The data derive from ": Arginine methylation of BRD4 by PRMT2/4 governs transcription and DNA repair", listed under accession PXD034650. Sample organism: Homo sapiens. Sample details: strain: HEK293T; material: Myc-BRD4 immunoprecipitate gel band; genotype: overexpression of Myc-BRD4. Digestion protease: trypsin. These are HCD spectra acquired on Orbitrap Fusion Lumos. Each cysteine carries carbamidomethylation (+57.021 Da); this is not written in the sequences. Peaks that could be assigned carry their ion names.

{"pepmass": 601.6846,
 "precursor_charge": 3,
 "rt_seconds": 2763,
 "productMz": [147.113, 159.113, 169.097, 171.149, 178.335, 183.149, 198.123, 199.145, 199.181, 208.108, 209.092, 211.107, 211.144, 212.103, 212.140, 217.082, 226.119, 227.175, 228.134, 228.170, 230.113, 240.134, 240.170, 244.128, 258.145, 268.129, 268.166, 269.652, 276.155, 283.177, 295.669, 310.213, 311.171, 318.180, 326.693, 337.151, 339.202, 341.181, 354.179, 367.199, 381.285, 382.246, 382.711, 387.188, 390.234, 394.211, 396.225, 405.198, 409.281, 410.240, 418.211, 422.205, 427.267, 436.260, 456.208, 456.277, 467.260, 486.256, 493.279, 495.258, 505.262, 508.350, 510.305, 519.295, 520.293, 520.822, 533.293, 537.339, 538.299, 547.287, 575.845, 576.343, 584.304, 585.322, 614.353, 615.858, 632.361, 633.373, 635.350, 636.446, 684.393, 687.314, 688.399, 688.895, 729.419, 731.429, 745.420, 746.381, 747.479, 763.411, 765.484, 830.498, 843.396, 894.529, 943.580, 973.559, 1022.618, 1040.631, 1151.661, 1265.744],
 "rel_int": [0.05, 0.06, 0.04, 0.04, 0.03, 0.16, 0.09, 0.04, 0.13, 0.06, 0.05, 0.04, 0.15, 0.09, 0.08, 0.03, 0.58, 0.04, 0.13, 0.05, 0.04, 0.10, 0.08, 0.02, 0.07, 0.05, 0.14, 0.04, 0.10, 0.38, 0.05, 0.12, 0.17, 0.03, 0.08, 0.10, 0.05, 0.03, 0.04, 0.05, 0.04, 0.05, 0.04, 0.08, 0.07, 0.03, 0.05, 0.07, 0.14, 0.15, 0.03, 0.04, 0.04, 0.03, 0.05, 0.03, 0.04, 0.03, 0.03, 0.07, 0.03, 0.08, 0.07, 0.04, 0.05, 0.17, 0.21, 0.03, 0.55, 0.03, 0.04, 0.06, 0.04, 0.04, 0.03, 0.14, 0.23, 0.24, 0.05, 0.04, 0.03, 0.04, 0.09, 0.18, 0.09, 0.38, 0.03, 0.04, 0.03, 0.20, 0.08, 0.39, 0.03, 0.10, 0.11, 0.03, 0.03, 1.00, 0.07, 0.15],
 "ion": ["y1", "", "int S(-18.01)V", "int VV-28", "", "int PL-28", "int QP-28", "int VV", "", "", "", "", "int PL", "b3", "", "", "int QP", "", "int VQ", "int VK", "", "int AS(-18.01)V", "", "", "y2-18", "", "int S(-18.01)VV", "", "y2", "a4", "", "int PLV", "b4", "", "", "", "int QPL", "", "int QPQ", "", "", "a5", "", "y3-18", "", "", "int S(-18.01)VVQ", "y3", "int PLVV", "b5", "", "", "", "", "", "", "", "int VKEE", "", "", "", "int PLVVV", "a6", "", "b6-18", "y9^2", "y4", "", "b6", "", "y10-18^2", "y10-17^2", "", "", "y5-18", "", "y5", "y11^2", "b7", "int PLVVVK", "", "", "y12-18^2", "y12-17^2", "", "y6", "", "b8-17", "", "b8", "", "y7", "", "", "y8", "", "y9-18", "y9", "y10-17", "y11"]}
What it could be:
- AAS(-18.01)VVQPQPLVVVKEEK 0.35